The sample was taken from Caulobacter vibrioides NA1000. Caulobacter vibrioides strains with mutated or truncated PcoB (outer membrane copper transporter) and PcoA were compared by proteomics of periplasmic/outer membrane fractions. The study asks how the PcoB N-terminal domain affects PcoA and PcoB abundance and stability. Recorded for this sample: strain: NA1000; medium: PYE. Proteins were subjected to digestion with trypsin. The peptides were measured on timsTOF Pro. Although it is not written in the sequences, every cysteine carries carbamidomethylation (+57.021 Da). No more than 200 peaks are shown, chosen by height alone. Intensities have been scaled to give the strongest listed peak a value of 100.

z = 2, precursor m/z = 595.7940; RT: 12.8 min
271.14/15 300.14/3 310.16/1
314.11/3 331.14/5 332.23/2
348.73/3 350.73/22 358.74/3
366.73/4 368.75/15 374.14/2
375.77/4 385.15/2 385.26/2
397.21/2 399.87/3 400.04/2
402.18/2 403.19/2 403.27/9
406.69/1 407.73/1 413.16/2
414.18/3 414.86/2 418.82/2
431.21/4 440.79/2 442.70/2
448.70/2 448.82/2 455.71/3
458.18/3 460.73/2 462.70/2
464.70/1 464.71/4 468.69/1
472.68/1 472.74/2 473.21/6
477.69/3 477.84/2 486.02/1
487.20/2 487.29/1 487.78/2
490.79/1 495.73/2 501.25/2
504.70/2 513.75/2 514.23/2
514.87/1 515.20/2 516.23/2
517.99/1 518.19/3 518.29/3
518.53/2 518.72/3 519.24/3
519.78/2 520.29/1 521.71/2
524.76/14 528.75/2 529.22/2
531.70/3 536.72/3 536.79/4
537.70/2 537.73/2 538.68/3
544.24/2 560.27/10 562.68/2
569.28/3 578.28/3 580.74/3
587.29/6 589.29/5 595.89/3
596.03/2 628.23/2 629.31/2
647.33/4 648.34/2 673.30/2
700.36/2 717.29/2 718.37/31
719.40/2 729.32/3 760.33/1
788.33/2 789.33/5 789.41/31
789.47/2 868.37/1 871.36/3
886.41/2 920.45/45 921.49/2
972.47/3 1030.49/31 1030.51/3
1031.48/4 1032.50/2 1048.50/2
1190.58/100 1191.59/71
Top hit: AAQMAAEDAGKK - very strong
Modified residues: none
Chemical formula: C48H83N15O18S
Mass error: -2.2 ppm
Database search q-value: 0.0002
Species: Caulobacter vibrioides
Observed mass: 1189.573 Da
Peptide ends: one end was not made by the enzyme
Order not shown by the fragments: G10-K12
Annotated peaks:
| m/z | ion |
|---|---|
| 271.14 | b3 |
| 331.14 | internal AQM |
| 332.23 | y3 |
| 385.15 | b4-17 |
| 402.18 | b4 |
| 403.27 | y4 |
| 460.73 | y9^2 |
| 473.21 | b5 |
| 514.23 | b11-17^2 |
| 518.29 | y5 |
| 524.76 | y10^2 |
| 544.24 | b6 |
| 560.27 | y11^2 |
| 587.29 | parent-17^2 |
| 629.31 | y6-18 |
| 647.33 | y6 |
| 648.34 | y6 iso1 |
| 673.30 | b7 |
| 700.36 | y7-18 |
| 718.37 | y7 |
| 760.33 | a8 |
| 788.33 | b8 |
| 789.41 | y8 |
| 920.45 | y9 |
| 1030.49 | y10-18 |
| 1031.48 | y10-17 |
| 1048.50 | y10 |
| 1190.58 | parent |
| 1191.59 | parent iso1 |